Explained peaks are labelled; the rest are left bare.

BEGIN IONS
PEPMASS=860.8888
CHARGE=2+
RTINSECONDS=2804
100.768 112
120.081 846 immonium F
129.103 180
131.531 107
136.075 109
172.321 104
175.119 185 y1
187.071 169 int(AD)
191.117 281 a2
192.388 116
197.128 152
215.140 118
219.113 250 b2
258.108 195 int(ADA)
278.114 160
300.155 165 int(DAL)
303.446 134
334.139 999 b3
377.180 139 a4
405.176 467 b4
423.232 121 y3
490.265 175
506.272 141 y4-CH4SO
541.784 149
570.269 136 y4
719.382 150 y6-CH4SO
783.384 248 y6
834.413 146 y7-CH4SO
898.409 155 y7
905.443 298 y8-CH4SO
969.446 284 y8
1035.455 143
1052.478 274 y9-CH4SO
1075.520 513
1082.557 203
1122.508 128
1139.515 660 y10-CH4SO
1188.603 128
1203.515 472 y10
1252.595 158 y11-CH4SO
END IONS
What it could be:
1. FADALSM[Oxidation]ADNVM[Oxidation]TFR 99%
Modifications: oxidation on M7 and oxidation on M12; Chemical formula: C73H113N19O25S2; Matched intensity: 72%; Backbone bonds with an ion: 10 of 14; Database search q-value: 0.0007; Source protein: Glutamine synthetase (glnA2, P9WN37); Neutral mass: 1719.763 Da; Order not shown by the fragments: F1-A2, S6-M7, N10-V11, T13-F14

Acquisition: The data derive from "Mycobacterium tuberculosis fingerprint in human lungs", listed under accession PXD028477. The study covers Homo sapiens and Mycobacterium tuberculosis H37Rv. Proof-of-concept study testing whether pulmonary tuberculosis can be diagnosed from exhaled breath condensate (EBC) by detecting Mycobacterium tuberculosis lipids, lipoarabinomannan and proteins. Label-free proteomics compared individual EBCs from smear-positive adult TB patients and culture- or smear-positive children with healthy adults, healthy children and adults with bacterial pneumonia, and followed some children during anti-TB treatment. enzyme=trypsin. Measurements were performed with Q Exactive HF-X as the instrument.